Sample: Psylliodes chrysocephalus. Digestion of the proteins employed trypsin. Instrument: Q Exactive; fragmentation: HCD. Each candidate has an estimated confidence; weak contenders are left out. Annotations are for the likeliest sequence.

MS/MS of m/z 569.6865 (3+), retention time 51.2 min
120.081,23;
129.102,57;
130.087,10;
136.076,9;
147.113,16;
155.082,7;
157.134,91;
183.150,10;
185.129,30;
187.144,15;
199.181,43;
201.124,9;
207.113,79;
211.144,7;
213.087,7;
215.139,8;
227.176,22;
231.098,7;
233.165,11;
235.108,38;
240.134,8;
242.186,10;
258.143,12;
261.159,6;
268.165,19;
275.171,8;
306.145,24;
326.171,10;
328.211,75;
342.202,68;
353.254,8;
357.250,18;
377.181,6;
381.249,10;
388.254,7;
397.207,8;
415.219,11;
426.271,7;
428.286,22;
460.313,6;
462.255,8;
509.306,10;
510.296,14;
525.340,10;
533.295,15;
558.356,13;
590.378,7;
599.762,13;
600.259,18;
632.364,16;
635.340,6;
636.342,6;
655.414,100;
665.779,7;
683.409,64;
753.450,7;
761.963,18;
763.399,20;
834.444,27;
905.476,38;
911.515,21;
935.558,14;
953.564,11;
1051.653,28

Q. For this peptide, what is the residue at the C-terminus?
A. Lysine (K)

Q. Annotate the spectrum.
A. 655.414 -> y6; 157.134 -> a2; 328.211 -> y6(2+); 129.102 -> y1-H2O; 185.129 -> b2; 1051.653 -> y10; 268.165 -> internal-PGL; 761.963 -> y14(2+); 147.113 -> y1; 935.558 -> b9-H2O; 510.296 -> b5-H2O; 558.356 -> y5; 258.143 -> y2-NH3; 415.219 -> b4; 953.564 -> b9; 381.249 -> internal-PGLL; 509.306 -> internal-PGLLQ; 130.087 -> y1-NH3; 397.207 -> b4-H2O; 275.171 -> y2; 426.271 -> internal-KPIS; 388.254 -> y3; 753.450 -> b7; 590.378 -> y11(2+)

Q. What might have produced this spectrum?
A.
1. AIETIKPISVPGLLQK [firm]
Likely interfering peptide: SFAAMVASLDK, 2+, precursor 570.29. Ions: 235.108 -> b2; 306.145 -> b3; 377.181 -> b4; 462.255 -> y4; 533.295 -> y5; 632.364 -> y6; 763.399 -> y7; 834.444 -> y8; 905.476 -> y9